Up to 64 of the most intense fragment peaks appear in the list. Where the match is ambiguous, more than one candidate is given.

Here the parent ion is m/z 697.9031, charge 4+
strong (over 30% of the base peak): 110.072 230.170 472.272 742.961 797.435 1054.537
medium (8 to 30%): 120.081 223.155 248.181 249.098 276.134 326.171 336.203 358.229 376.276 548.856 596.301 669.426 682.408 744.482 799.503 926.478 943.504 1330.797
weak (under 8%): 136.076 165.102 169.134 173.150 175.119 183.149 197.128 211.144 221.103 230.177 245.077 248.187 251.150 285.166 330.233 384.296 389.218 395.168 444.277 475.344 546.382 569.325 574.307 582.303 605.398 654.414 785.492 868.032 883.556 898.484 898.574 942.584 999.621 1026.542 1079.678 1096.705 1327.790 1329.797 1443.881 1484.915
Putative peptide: [TMT6plex]-QNPLDEQHIFQLPVRPTAVK[TMT6plex]
Confidence in the match: 0.99
Could also be: none
Chemical formula: C121[13C]8H208N32[15N]2O34
Calculated mass: 2787.5801 Da
Mass error: +1.1 ppm
Matched intensity: 81%
Bond coverage: 16 of 19
Protein's organism: Homo sapiens
Order taken from the database: P13-R15, P16-T17
Assignments: 376.276 (y1), 475.344 (y2), 546.382 (y3), 744.482 (y5), 1096.705 (y8), 548.856 (y8^2), 605.398 (y9^2), 669.426 (y10^2), 1484.915 (y11), 742.961 (y11^2), 799.503 (y12^2), 868.032 (y13^2), 358.229 (b1), 472.272 (b2), 569.325 (b3), 682.408 (b4), 797.435 (b5), 926.478 (b6), 1054.537 (b7), 596.301 (b8^2), 883.556 (y6-17), 1079.678 (y8-17), 330.233 (a1), 444.277 (a2), 654.414 (a4), 898.484 (a6), 1026.542 (a7), 169.134 (internal PV-28), 183.149 (internal PL-28), 197.128 (internal PV), 211.144 (internal PL), 223.155 (internal HI-28), 245.077 (internal DE), 251.150 (internal HI), 276.134 (internal FQ), 326.171 (internal PLD), 389.218 (internal IFQ), 395.168 (internal EQH), 110.072 (imm H), 120.081 (imm F), 230.170 (cleaved tag)

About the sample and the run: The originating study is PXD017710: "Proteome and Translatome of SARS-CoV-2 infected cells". Source species: Homo sapiens. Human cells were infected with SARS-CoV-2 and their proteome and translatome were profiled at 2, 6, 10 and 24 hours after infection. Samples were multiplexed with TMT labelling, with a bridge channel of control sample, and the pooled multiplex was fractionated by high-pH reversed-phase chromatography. Recorded for this sample: run type: fraction series; material: cells; fraction: 6. Peptides were generated by digestion with trypsin. Instrument and fragmentation method: Q Exactive HF, HCD.